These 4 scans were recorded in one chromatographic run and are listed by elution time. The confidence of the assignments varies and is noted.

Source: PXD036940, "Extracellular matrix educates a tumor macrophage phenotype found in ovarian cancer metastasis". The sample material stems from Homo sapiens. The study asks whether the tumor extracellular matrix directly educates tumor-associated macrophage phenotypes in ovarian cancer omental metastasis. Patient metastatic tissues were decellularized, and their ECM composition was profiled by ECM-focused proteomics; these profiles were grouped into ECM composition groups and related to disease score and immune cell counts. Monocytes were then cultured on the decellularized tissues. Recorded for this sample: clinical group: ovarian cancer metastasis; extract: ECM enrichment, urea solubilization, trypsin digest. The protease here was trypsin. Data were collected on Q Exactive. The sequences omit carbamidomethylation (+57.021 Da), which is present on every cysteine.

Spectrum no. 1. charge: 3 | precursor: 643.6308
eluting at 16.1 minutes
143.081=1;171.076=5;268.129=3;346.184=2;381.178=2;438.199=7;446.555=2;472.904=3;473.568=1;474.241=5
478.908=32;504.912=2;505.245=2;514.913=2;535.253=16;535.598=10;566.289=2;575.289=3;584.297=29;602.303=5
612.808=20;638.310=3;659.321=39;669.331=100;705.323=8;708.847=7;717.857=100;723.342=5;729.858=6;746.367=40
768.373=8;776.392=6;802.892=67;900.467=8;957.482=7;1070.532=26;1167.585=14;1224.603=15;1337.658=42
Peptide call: no reliable match

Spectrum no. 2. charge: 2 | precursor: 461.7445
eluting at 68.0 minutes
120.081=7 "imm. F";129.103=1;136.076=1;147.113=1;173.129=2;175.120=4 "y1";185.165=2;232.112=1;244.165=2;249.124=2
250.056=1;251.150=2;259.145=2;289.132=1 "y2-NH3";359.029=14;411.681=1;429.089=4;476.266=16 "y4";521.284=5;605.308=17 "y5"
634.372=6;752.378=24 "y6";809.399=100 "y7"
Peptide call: IGFEAVMR [tentative]; else IGFDAIMR [speculative]
Different peptides fit this precursor.

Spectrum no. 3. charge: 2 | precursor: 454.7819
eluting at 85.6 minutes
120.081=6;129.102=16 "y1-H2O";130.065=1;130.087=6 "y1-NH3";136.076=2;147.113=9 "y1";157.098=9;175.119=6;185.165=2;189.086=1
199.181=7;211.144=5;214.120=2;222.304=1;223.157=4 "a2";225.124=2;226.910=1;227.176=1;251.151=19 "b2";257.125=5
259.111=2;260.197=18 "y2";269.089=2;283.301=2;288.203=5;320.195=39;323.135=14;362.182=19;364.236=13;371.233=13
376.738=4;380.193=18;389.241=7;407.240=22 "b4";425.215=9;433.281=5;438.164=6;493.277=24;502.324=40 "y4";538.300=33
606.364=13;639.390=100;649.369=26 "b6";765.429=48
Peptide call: LHGVELLK [speculative]

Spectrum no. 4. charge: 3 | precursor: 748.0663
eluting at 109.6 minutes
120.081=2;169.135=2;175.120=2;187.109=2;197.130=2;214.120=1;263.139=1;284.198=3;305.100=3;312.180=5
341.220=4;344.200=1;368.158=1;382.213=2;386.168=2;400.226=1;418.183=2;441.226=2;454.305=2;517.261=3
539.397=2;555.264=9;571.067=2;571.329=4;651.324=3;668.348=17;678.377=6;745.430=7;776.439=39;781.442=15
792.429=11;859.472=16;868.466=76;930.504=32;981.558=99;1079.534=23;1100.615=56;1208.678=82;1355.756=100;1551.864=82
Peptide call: not identified